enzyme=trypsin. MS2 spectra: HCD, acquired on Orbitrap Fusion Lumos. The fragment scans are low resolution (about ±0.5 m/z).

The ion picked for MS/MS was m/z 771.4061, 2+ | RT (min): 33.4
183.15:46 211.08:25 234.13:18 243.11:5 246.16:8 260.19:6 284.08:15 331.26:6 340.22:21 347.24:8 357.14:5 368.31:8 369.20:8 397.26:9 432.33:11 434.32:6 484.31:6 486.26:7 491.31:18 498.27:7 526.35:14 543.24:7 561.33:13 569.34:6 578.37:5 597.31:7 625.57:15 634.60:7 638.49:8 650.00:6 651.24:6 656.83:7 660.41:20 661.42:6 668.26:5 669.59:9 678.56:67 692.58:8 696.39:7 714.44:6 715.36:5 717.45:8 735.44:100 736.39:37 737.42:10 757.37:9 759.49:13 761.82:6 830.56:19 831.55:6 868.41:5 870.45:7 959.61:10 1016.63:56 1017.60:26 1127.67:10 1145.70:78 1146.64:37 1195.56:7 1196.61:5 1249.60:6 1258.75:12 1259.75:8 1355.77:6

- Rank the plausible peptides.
  GEPIEGEAVVETAIK (confidence 0.99)

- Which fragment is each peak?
  260.19 = y(2), 284.08 = b(3), 331.26 = y(3), 397.26 = b(4), 432.33 = y(4), 498.27 = a(5), 526.35 = b(5), 561.33 = y(5), 660.41 = y(6), 661.42 = y(6) isotope, 669.59 = y(13)-18^2, 678.56 = y(13)^2, 759.49 = y(7), 830.56 = y(8), 831.55 = y(8) isotope, 959.61 = y(9), 1016.63 = y(10), 1017.60 = y(10) isotope, 1127.67 = y(11)-18, 1145.70 = y(11), 1146.64 = y(11) isotope, 1258.75 = y(12), 1259.75 = y(12) isotope, 1355.77 = y(13)